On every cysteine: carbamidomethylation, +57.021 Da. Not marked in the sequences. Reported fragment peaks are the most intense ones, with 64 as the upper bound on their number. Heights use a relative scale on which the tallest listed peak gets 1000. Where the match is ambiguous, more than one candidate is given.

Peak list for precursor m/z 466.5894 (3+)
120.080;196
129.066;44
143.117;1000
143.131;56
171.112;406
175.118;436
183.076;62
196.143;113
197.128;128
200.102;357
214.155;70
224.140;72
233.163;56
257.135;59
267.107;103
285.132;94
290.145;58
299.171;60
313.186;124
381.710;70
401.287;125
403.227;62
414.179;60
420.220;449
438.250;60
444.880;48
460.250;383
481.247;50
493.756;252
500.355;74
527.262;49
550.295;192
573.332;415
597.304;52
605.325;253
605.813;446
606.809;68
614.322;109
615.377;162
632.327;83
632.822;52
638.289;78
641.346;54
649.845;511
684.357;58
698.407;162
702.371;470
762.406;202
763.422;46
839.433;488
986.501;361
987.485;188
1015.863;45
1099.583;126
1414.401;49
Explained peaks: a2 (143.117), y11^2+ (649.845), y7 (839.433), y6 (702.371), y7^2+ (420.220), y10-17^2+ (605.813), y1 (175.118), y5 (573.332), b2 (171.112), y4 (460.250), y8 (986.501), int(AQ) (200.102), y10-18^2+ (605.325), y8^2+ (493.756), Imm-F (120.080), y9^2+ (550.295), y9 (1099.583), int(AQL) (313.186), y10^2+ (614.322), int(HE) (267.107), int(FH) (285.132), y3 (403.227), int(FHE) (414.179), b3 (299.171), y2 (290.145), y6-18 (684.357), int(LFHE) (527.262)
Possible sequences: {"VAQLFHELGIDR": "very high, 99%"}
PTMs: none; Chemical formula: C63H100N18O18; Theoretical neutral mass: 1396.7463 Da; Share of listed intensity explained: 76%; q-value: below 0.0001; Protein match: Mitochondrial sorting homolog (mspn-1, P54815); Residues: 46-57; Species: Caenorhabditis elegans; Residues the ladder does not order: none

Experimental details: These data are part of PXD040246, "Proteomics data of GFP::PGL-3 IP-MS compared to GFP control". Sample origin: Caenorhabditis elegans. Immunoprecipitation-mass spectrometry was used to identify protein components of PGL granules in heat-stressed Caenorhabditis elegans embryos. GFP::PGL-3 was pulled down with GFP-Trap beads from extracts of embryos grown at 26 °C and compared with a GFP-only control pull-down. Peptides were produced with trypsin as the protease. Acquisition details: instrument Orbitrap Exploris 480, fragmentation HCD.